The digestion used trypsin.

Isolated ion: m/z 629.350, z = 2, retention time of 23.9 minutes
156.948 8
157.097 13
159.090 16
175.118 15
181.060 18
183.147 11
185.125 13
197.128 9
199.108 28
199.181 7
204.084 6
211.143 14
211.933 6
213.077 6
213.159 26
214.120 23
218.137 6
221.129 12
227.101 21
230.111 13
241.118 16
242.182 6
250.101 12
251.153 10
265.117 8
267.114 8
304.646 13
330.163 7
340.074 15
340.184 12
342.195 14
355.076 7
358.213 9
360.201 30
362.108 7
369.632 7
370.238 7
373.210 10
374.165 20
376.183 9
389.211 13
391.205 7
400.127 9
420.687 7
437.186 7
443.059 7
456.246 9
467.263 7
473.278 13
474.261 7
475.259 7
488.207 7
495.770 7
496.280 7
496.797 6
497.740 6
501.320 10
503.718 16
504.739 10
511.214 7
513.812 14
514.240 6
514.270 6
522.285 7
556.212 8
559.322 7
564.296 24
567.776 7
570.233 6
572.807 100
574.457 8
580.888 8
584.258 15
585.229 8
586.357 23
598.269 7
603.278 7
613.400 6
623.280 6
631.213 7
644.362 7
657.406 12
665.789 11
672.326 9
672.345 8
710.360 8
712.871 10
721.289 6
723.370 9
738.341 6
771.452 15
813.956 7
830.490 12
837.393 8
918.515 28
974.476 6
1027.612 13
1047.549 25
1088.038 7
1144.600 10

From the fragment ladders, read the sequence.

Precursor m/z 629.350, charge 2+, neutral mass 1256.685 Da.

y ladder, starting at 19.018 for water plus a proton, read from the C-terminus:
y1 175.118: +156.100 = R
y3 360.201: +185.083 = possibly A + N, or G + Q (order not shown)
y4 473.278: +113.077 = L/I
y5 586.357: +113.079 = L/I
y6 657.406: +71.049 = A
y7 771.452: +114.046 = N
y8 918.515: +147.063 = F
y9 1047.549: +129.034 = E
y10 1144.600: +97.051 = P
The gap from the last y ion to the whole peptide (MH+) is 113.09, which corresponds to L/I

From a start of one proton (1.007), the b ions read from the N-terminal end:
b2 211.143: +210.136 = possibly L/I + P (order not shown)
b3 340.184: +129.041 = E
b ion 672.326: +332.142 = a gap, left open

Putting the steps together: LPEFNALL[gap 185.083]R. This is not a full sequence. L is written for L/I.

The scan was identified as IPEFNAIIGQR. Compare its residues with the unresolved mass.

GQ weighs 185.080, for the gap of 185.083.
The whole peptide comes to 1256.688 Da, against 1256.685 measured.

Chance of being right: 99%
Ion assignments: 175.118 (y1), 360.201 (y3), 473.278 (y4), 586.357 (y5), 657.406 (y6), 771.452 (y7), 918.515 (y8), 1047.549 (y9), 1144.600 (y10), 572.807 (y10²⁺), 211.143 (b2), 340.184 (b3), 672.326 (b6), 564.296 (y10-NH3²⁺), 183.147 (a2)